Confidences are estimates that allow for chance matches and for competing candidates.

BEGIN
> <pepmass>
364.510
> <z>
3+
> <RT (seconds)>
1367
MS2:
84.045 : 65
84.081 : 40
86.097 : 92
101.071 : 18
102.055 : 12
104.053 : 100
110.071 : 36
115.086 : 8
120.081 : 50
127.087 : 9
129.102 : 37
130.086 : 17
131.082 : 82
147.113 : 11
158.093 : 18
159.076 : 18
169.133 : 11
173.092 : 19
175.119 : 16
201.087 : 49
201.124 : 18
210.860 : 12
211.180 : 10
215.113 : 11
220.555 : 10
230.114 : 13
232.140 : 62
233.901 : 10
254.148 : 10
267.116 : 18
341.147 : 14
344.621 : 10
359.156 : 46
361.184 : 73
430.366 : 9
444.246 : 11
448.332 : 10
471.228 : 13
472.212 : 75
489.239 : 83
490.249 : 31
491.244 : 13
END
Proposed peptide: SAAELMQEGR
Posterior probability: 0.99
Other possibilities: none found
Formula: C43H74N14O17S | Backbone bonds with an ion: 7 of 9 | Protein: Urease subunit alpha (ureA, Q93NJ0) | Location: 53-62 | Organism: Helicobacter pylori | Order not shown by the fragments: S1-A2, L5-M6
Identified fragments: imm. E-H2O (84.05), imm. L/I (86.10), imm. Q (101.07), imm. E (102.06), imm. M (104.05), a2 (131.08), y1-NH3 (158.09), b2 (159.08), AE-CO internal (173.09), y1 (175.12), AE internal (201.09), y2-NH3 (215.11), b3 (230.11), y2 (232.14), b4-H2O (341.15), b4 (359.16), y3 (361.18), y4-H2O (471.23), y4-NH3 (472.21), y4 (489.24)

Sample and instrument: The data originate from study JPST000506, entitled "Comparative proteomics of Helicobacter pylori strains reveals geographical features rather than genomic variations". Experimental condition: organism: Helicobacter pylori. Enzyme used for proteolysis: trypsin.